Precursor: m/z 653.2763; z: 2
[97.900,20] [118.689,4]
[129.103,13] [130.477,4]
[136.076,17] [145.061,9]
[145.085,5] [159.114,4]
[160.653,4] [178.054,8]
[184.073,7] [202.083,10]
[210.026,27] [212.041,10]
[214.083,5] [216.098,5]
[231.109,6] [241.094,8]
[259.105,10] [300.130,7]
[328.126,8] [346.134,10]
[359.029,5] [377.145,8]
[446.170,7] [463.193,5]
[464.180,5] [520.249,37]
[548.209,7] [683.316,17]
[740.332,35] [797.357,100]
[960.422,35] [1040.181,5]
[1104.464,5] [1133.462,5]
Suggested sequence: SGGGSYGGYGGSSGR
Match probability: 99%
Next best: n/a
Monoisotopic mass: 1304.5382 Da
Precursor error: -0.1 ppm
Intensity explained: 67%
Cleavages seen: 8 of 14
Observed mass: 1304.538 Da
Order not shown by the fragments: S1-G2, G10-R15
Peak identities:
[97.900,20](unknown) [118.689,4](unknown)
[129.103,13](unknown) [130.477,4](unknown)
[136.076,17](imm. Y) [145.061,9](b2+)
[145.085,5](unknown) [159.114,4](unknown)
[160.653,4](unknown) [178.054,8](unknown)
[184.073,7](b3-H2O+) [202.083,10](b3+)
[210.026,27](unknown) [212.041,10](unknown)
[214.083,5](unknown) [216.098,5](unknown)
[231.109,6](a4+) [241.094,8](b4-H2O+)
[259.105,10](b4+) [300.130,7](unknown)
[328.126,8](b5-H2O+) [346.134,10](b5+)
[359.029,5](unknown) [377.145,8](unknown)
[446.170,7](unknown) [463.193,5](unknown)
[464.180,5](unknown) [520.249,37](y6+)
[548.209,7](b7-H2O+) [683.316,17](y7+)
[740.332,35](y8+) [797.357,100](y9+)
[960.422,35](y10+) [1040.181,5](unknown)
[1104.464,5](y12+) [1133.462,5](unknown)

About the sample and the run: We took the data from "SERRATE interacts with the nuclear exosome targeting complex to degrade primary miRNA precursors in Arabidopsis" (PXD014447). Derived from Arabidopsis thaliana. The peptides result from digestion with trypsin. Mass spectrometer: Q Exactive.